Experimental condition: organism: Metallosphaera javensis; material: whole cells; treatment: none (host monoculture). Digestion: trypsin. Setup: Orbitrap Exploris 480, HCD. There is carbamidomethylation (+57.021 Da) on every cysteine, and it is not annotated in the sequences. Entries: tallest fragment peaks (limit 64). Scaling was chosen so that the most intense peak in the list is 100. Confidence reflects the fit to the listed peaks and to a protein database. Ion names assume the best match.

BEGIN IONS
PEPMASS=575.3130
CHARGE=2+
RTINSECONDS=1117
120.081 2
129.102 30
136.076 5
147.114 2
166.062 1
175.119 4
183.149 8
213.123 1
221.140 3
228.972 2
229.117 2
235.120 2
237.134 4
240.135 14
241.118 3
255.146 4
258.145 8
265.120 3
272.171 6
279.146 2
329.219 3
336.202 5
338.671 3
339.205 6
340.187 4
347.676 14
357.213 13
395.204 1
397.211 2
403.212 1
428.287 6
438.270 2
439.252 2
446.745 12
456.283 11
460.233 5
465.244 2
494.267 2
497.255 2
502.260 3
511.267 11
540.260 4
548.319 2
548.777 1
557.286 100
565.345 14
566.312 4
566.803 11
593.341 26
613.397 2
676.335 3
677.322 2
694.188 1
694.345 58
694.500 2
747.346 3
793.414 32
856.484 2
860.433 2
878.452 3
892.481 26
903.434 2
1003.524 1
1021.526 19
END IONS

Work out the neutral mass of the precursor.
M = (m/z − 1.00728) × 2 = 1148.611 Da.

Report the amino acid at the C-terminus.
Arginine, R.

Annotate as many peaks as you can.
557.286: y5, 694.345: y6, 793.414: y7, 892.481: y8, 593.341: b5, 1021.526: y9, 240.135: b2-H2O, 565.345: a5, 347.676: y6^2+, 357.213: b3, 446.745: y8^2+, 456.283: b4, 511.267: y9^2+, 566.803: precursor-NH3^2+, 258.145: b2, 272.171: y2, 428.287: a4, 339.205: b3-H2O, 460.233: y4, 336.202: internal-VVH, 237.134: internal-VH, 255.146: y2-NH3, 175.119: y1, 566.312: precursor-H2O^2+, 340.187: b3-NH3, 540.260: y5-NH3, 878.452: b8, 502.260: y9-H2O^2+, 329.219: a3, 241.118: b2-NH3, 465.244: internal-EVVH, 279.146: y5^2+, 229.117: internal-EV, 677.322: y6-NH3, 235.120: internal-HP, 438.270: b4-H2O, 397.211: y7^2+, 439.252: b4-NH3, 403.212: y3

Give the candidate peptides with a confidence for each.
KEVVHPGMPR (secure, 99%)

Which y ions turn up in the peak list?
y1, y2, y3, y4, y5, y6, y7, y8 and y9.